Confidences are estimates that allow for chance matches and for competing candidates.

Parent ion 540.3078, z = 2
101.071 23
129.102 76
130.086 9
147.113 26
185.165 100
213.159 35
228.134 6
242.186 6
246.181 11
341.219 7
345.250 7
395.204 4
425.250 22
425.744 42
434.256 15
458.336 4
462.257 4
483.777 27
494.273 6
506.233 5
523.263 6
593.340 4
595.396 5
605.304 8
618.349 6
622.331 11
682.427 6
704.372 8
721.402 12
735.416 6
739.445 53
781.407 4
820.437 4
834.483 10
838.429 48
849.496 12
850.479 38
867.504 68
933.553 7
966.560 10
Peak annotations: 129.10 [y1-H2O], 130.09 [y1-NH3], 147.11 [y1], 242.19 [b2], 462.26 [y4], 618.35 [y6], 781.41 [y7], 838.43 [y8]
Ranking:
- IKGYGVSVEK (0.90)
Modifications: none | Bond coverage: 5 of 9 | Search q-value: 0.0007
Likely also present: LVQGSHIVVK/2 at m/z 540.33, with 213.16 [b2], 246.18 [y2], 341.22 [b3], 345.25 [y3], 458.34 [y4], 595.40 [y5], 622.33 [b6], 682.43 [y6], 735.42 [b7], 739.45 [y7], 834.48 [b8], 867.50 [y8], 933.55 [b9]

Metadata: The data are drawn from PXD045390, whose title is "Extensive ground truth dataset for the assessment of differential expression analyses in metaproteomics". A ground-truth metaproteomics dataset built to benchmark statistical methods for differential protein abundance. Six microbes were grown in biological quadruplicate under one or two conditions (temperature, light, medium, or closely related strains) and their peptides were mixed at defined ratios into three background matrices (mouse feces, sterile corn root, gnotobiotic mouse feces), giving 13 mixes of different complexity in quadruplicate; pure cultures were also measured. Cleavage enzyme: trypsin. The instrument was Orbitrap Exploris 480, and the fragmentation method was HCD.